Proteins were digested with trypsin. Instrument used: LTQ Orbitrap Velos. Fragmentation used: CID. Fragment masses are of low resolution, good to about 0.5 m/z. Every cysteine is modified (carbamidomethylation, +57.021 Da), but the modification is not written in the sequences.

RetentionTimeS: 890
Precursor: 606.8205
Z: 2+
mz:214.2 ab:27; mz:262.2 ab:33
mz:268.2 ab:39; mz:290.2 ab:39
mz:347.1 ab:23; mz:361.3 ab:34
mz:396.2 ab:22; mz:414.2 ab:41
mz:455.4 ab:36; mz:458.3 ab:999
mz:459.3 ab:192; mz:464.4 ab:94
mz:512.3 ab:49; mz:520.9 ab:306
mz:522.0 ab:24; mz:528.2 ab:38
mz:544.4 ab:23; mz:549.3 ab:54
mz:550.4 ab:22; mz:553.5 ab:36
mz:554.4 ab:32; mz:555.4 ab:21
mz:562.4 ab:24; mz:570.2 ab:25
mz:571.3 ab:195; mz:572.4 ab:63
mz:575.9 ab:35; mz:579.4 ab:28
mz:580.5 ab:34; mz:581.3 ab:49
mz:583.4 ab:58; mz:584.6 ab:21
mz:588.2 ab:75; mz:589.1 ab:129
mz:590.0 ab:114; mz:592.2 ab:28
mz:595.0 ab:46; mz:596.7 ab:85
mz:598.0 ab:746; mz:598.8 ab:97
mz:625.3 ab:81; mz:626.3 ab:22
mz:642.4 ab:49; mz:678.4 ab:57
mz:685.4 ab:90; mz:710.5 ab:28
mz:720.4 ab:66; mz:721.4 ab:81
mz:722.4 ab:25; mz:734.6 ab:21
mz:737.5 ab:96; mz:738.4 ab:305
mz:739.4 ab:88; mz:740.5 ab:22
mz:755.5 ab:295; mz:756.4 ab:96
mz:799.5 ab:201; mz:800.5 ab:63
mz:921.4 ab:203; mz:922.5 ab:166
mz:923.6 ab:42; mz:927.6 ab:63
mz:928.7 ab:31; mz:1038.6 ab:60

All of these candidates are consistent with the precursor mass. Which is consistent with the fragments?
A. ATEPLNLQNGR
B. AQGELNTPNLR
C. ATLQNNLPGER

Select C (ATLQNNLPGER). Matches among the b and y ions: 6 for A, 3 for B and 13 for C.

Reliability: confident
Interpreted peaks: y4 (458.3); prec-H2O²⁺ (598.0); y9²⁺ (520.9); b7-NH3 (738.4); b7 (755.5); y7 (799.5); y5 (571.3); y4 13C (459.3); b7 13C (756.4); b7-H2O (737.5); y8²⁺ (464.4); y6 (685.4); b7-NH3 13C (739.4); b6-NH3 (625.3); y8 (927.6); y5 13C (572.4); y7 13C (800.5); b10 (1038.6); b6 (642.4); b3-H2O (268.2); b5 (528.2); y3 (361.3); y8 13C (928.7); b6-NH3 13C (626.3); b4-H2O (396.2)